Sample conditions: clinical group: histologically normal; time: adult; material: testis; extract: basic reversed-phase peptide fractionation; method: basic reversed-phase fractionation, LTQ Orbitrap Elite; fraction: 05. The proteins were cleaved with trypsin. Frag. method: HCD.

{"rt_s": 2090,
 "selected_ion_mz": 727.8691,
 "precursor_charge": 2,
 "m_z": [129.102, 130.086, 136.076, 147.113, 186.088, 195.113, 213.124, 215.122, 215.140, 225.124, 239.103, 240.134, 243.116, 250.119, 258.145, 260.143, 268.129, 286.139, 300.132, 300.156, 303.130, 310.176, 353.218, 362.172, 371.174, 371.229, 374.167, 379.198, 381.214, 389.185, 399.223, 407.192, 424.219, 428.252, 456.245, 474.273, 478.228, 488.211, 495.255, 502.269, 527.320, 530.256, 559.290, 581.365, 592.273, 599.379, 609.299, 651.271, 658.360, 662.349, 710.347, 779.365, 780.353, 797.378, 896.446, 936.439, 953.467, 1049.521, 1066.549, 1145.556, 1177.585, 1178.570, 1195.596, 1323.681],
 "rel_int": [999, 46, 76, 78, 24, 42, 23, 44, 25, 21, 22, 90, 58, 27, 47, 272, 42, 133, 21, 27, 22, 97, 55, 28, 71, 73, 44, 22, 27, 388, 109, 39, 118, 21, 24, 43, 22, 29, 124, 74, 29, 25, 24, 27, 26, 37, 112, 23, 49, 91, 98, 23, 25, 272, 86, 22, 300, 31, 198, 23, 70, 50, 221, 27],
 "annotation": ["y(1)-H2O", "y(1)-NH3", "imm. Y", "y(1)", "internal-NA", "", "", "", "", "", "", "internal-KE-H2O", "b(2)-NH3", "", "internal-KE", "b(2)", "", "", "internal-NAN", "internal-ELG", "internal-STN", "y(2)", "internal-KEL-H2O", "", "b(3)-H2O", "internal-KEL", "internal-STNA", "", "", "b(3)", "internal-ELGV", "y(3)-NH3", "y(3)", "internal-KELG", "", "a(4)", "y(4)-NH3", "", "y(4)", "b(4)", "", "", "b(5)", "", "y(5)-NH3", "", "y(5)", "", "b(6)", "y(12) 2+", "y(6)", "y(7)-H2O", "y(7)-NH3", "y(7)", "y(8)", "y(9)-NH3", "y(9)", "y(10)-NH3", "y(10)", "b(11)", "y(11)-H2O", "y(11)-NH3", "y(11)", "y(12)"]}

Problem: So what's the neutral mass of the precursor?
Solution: First m/z − 1.00728, then × 2: 1453.724 Da.

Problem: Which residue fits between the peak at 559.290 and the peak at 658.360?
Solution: Gap 99.070: valine (V), residue mass 99.068.

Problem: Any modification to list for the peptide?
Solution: No, none to report.

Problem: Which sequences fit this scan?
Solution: MKELGVSTNANYK
Estimated confidence: 0.99

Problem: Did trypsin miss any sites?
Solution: 1: after K2.

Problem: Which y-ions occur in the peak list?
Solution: y1, y2, y3, y4, y5, y6, y7, y8, y9, y10, y11 and y12.

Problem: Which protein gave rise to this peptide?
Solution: Ubiquitin-like domain-containing CTD phosphatase 1 (UBLCP1, Q8WVY7), residues 194 to 206.